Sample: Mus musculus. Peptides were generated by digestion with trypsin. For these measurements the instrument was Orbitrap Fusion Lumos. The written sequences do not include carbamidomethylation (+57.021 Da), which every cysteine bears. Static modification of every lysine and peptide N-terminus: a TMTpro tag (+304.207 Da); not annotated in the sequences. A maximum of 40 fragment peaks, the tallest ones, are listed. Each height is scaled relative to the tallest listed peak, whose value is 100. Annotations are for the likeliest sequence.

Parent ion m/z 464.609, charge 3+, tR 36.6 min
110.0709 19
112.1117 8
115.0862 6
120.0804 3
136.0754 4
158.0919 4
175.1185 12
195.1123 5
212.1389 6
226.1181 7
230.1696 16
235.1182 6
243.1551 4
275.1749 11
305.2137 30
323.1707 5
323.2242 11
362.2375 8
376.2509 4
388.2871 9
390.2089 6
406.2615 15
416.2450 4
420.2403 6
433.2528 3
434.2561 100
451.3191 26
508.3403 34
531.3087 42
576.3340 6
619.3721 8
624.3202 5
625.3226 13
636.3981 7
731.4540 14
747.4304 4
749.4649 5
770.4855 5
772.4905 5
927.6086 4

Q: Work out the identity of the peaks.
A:
ion	m/z
b1	434.26
b2	531.31
y2	508.34
whole tag	305.21
y1	451.32
a1	406.26
y3-NH3	619.37
y3	636.40
PQ internal	226.12
PP internal	195.11
PPQ internal	323.17
y4-NH3	747.43

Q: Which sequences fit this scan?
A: EPPQQGK
Chance of being right: 95%

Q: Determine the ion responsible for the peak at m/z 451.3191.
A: m/z 451.3191: y1, the last residue (K), charge 1+.

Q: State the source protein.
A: ATP-binding cassette sub-family F member 1 (Abcf1, Q6P542), residues 208 to 214.

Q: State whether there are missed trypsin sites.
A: The peptide contains none.